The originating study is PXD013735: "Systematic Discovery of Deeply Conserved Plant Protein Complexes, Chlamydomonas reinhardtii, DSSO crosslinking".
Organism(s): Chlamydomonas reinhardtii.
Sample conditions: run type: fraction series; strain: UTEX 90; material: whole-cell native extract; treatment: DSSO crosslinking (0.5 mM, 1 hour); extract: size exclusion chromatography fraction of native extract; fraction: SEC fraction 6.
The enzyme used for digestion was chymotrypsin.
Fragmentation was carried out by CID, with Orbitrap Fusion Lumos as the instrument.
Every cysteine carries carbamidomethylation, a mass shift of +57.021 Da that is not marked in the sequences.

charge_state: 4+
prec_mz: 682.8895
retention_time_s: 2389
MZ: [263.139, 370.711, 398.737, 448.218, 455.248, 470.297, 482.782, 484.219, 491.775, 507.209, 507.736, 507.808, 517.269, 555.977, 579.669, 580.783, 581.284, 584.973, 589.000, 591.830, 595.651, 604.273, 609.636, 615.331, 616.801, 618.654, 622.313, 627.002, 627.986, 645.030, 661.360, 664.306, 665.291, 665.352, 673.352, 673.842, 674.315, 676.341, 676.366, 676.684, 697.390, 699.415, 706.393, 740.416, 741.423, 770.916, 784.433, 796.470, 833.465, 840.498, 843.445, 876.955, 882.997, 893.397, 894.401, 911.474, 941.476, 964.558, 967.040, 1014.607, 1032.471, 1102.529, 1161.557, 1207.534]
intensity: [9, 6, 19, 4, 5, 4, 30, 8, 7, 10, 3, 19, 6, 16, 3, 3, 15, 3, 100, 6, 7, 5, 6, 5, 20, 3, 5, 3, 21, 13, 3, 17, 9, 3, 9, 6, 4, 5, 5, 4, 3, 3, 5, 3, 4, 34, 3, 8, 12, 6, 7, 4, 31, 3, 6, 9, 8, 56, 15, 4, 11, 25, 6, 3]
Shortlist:
* APVHRKPDVPVNAGQVVPAPPAAARTL (about even, 60%)
Observed mass: 2727.529 Da
Labelled peaks: 699.415 [y7]; 796.470 [y8]; 398.737 [y8^2+]; 964.558 [y10]; 482.782 [y10^2+]; 833.465 [b16^2+]; 555.977 [b16^3+]; 882.997 [b17^2+]; 589.000 [b17^3+]; 967.040 [b19^2+]; 645.030 [b19^3+]